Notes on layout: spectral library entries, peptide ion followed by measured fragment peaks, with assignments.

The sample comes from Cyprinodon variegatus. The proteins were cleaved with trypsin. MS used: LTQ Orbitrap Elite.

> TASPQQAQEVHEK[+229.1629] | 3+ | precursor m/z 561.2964
101.071 [220] Imm-Q
110.072 [311] Imm-H
115.087 [107]
145.097 [566] a2
155.082 [30] b2-H2O
157.098 [97] SP-CO internal
167.082 [42] SP-H2O internal
173.092 [418] b2
185.092 [52] SP internal
198.124 [115] PQ-CO internal
200.103 [118] QA internal
226.119 [246] PQ internal
230.171 [282] cleaved tag
239.114 [76]
240.099 [114] QE-H2O internal
241.082 [40]
243.146 [36]
251.248 [448]
255.249 [448]
255.261 [361]
257.125 [49] QQ internal
257.256 [135]
257.268 [198]
258.109 [65] QE internal
260.125 [58] b3
261.269 [105]
295.141 [37] SPQ-H2O internal
311.136 [168] AQE-H2O internal
313.151 [34] SPQ internal
328.162 [76] QQA internal
329.146 [65] AQE internal
330.178 [32]
354.178 [138] PQQ internal
376.276 [360] y1
425.215 [60] PQQA internal
439.193 [54]
440.178 [41]
444.583 [36]
445.761 [88]
477.324 [32]
487.308 [44] y2-H2O
505.319 [551] y2
533.211 [54]
550.341 [30]
569.232 [32]
590.321 [31] y8-H2O^2+
619.295 [42]
642.378 [999] y3
645.304 [31]
654.352 [34] y9-H2O^2+
682.316 [38] PQQAQE internal
741.446 [285] y4
852.478 [64] y5-H2O
870.489 [169] y5
964.491 [78]
966.500 [120]
981.528 [119] y6-NH3
998.549 [105] y6
1069.585 [190] y7
1121.621 [239]
1180.622 [136] y8-NH3
1291.661 [61]
1308.670 [132] y9-NH3
1387.716 [29]
Confidence in the match: 99%